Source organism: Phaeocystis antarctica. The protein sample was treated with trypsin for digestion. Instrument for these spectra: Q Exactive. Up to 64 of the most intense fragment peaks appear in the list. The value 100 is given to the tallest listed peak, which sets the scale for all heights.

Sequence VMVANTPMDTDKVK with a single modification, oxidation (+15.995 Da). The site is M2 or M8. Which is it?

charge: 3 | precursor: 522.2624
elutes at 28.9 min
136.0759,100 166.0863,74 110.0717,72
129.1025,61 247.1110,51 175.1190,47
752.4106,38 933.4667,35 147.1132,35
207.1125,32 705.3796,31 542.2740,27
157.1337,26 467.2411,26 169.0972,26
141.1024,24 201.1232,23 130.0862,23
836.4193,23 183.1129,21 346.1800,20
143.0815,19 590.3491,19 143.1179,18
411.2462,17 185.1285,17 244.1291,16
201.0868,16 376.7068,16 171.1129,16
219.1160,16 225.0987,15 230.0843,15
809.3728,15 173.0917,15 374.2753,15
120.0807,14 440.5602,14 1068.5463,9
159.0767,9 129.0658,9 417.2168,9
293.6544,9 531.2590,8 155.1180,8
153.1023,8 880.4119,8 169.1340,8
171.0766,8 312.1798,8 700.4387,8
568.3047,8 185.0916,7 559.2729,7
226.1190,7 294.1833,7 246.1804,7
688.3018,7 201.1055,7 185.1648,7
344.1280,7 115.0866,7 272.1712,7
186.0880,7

Checked against b2 at 247.1110, y8^2+ at 467.2411 and y8 at 933.4667: M2 fits, no fit for M8. The modification is assigned to M2: VM[Oxidation]VANTPMDTDKVK.

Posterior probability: 99%
Fragment matches: 129.1025 y1-H2O; 130.0862 y1-NH3; 147.1132 y1; 183.1129 b2-CH4SO; 219.1160 a2; 246.1804 y2; 247.1110 b2; 344.1280 PMD internal; 346.1800 b3; 374.2753 y3; 417.2168 b4; 467.2411 y8^2+; 531.2590 b5; 568.3047 b6-CH4SO; 590.3491 y5; 688.3018 PMDTDK internal; 705.3796 y6; 836.4193 y7; 933.4667 y8